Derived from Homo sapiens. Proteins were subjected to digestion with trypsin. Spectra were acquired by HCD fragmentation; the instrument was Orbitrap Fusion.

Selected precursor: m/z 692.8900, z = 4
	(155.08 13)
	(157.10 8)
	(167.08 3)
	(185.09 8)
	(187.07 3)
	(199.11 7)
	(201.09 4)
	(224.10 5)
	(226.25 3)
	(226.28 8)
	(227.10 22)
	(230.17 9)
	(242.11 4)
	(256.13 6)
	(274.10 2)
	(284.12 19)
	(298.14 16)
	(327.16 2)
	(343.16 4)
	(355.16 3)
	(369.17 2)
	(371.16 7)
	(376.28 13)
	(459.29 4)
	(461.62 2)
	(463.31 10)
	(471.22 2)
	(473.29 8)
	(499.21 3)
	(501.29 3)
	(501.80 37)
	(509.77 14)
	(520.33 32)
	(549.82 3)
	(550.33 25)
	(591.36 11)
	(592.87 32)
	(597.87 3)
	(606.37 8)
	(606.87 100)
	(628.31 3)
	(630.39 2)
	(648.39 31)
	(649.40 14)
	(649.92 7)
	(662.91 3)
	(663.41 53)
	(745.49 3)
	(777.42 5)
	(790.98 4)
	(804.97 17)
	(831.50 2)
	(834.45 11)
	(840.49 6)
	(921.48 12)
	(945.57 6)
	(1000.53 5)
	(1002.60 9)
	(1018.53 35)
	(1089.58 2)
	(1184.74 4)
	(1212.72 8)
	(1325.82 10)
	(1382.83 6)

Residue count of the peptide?
Its length is 23 residues.

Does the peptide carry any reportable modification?
Modified: yes (a TMT 6/10/11-plex tag on the N-terminus, a TMT 6/10/11-plex tag on K1 and a TMT 6/10/11-plex tag on K23).

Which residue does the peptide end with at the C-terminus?
It is lysine (K).

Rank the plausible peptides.
(+229.16)-K(+229.16)ASAEGPLLGPEAAPSGEGAGSK(+229.16)
Confidence: very strong

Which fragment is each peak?
155.08: internal GP; 157.10: internal PS-CO; 167.08: internal PS-H2O; 185.09: internal PS; 187.07: internal EG; 199.11: internal PE-CO; 201.09: internal AE; 224.10: internal PSG-H2O; 227.10: internal PE; 230.17: cleaved tag; 242.11: internal PSG; 256.13: internal APS; 274.10: internal SGE; 284.12: internal EGP; 298.14: internal PEA; 327.16: internal AAPS; 355.16: internal AEGP; 369.17: internal PEAA; 371.16: internal PSGE; 376.28: y1; 463.31: y2; 473.29: b5++; 499.21: internal PSGEGA; 501.80: b6++; 509.77: y9++; 520.33: y3; 550.33: b7++; 591.36: y4; 597.87: b8-H2O++; 606.87: b8++; 648.39: y5; 663.41: b9++; 745.49: b3; 777.42: y6; 804.97: b12++; 834.45: y7; 840.49: b13++; 921.48: y8; 945.57: b5; 1000.53: y9-H2O; 1002.60: b6; 1018.53: y9; 1089.58: y10; 1184.74: a8; 1212.72: b8; 1325.82: b9; 1382.83: b10

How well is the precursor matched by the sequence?
The mass error is -0.6 ppm, as the calculated m/z is 692.8904.

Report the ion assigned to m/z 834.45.
The ion y7 gives the peak at m/z 834.45; it corresponds to the last 7 residues (GEGAGSK), charge 1+.